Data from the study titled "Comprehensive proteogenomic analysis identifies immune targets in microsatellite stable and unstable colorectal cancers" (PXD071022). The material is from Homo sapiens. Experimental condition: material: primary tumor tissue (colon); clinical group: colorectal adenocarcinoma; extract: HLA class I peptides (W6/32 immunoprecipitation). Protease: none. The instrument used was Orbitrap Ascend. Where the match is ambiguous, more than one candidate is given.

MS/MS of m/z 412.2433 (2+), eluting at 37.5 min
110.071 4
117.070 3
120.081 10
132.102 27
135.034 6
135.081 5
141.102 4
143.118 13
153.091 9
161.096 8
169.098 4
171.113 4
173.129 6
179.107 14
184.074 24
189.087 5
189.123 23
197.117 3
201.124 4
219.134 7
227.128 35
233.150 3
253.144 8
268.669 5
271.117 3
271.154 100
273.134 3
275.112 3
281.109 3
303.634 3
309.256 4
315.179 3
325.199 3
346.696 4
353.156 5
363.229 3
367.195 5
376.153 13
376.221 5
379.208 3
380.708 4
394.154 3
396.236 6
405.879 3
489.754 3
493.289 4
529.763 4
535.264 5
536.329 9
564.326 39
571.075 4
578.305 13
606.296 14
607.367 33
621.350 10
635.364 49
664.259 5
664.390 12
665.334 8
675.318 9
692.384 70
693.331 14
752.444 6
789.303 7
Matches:
- APRAPAAGL (very high, 99%)
Chemical formula: C36H62N12O10
Bonds covered: 8 of 8
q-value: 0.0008
Source protein: RAS protein activator like-3 (RASAL3, Q86YV0)
Protein positions: 392-400
Protein's organism: Homo sapiens
Precursor neutral mass: 822.472 Da
Order taken from the database: none
Annotation:
110.071 4 n/a
117.070 3 n/a
120.081 10 n/a
132.102 27 y1
135.034 6 n/a
135.081 5 n/a
141.102 4 a2
143.118 13 n/a
153.091 9 n/a
161.096 8 n/a
169.098 4 b2
171.113 4 y2-H2O
173.129 6 n/a
179.107 14 n/a
184.074 24 n/a
189.087 5 n/a
189.123 23 y2
197.117 3 n/a
201.124 4 n/a
219.134 7 n/a
227.128 35 n/a
233.150 3 n/a
253.144 8 n/a
268.669 5 n/a
271.117 3 n/a
271.154 100 n/a
273.134 3 n/a
275.112 3 n/a
281.109 3 n/a
303.634 3 n/a
309.256 4 n/a
315.179 3 n/a
325.199 3 b3
346.696 4 b8^2
353.156 5 n/a
363.229 3 n/a
367.195 5 n/a
376.153 13 n/a
376.221 5 n/a
379.208 3 b4-NH3
380.708 4 n/a
394.154 3 n/a
396.236 6 b4
405.879 3 n/a
489.754 3 n/a
493.289 4 b5
529.763 4 n/a
535.264 5 n/a
536.329 9 a6
564.326 39 b6
571.075 4 n/a
578.305 13 n/a
606.296 14 n/a
607.367 33 a7
621.350 10 n/a
635.364 49 b7
664.259 5 n/a
664.390 12 a8
665.334 8 n/a
675.318 9 n/a
692.384 70 b8
693.331 14 n/a
752.444 6 y8
789.303 7 n/a